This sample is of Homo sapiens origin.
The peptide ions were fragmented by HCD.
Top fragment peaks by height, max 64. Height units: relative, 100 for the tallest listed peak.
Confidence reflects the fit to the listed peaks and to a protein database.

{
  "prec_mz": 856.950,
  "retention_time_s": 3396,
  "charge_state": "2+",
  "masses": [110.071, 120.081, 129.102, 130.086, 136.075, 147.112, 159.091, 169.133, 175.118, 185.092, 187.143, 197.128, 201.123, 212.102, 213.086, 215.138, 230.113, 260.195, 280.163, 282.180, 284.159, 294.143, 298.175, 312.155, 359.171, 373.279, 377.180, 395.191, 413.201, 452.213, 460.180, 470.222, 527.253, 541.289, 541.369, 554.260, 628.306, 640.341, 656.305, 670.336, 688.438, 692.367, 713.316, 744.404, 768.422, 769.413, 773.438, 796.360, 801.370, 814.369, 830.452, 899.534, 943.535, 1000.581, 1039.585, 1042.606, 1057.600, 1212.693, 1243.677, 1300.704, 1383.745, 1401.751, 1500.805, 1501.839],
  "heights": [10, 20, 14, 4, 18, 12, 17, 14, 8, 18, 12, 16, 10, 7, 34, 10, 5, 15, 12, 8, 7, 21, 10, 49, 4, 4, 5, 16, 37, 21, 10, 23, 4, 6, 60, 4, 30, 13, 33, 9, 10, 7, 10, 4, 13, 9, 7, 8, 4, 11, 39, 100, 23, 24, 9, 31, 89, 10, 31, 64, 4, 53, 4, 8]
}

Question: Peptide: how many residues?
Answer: The peptide has 16 residues.

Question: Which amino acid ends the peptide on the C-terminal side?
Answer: Lysine, K.

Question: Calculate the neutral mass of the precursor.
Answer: By the relation M = (m/z − 1.00728) × 2, M is 1711.885 Da.

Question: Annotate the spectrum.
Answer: y1 +K at 147.112 | y2 +L at 260.195 | y3 +L at 373.279 | y5 +PA at 541.369 | y6 +F at 688.438 | y8 +PN at 899.534 | y9 +T at 1000.581 | y10 +G at 1057.600 | y11 +W at 1243.677 | y12 +G at 1300.704 | y13 +T at 1401.751 | y14 +V at 1500.805 | b2 +DP at 213.086 | b3 +V at 312.155 | b4 +T at 413.201 | b5 +G at 470.222 | b6 +W at 656.305 | b7 +G at 713.316 | b8 +T at 814.369 | y1-H2O at 129.102 | y1-NH3 at 130.086 | y10-H2O at 1039.585 | y13-H2O at 1383.745 | y13-H2O^2+ at 692.367 | b3-H2O at 294.143 | b4-H2O at 395.191 | b5-H2O at 452.213 | b8-H2O at 796.360 | a2 at 185.092 | a3 at 284.159 | a6 at 628.306 | internal PV-CO at 169.133 | internal PV at 197.128 | internal VT at 201.123 | internal PN at 212.102 | internal PVT-H2O at 280.163 | internal PAL at 282.180 | internal PVT at 298.175 | internal PNF at 359.171 | internal PNFPAL at 640.341 | F immonium at 120.081 | W immonium at 159.091

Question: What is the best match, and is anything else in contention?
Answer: DPVTGWGTPNFPALLK, probability 0.99

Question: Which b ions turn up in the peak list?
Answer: b2, b3, b4, b5, b6, b7 and b8.

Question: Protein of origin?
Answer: Tripeptidyl-peptidase 1 (TPP1, O14773), residues 543 to 558.

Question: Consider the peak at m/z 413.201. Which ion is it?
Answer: m/z 413.201, ion b4, the first 4 residues (DPVT), charge 1+.

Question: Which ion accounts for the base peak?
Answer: m/z 899.534 = y8; the last 8 residues (PNFPALLK), charge 1+.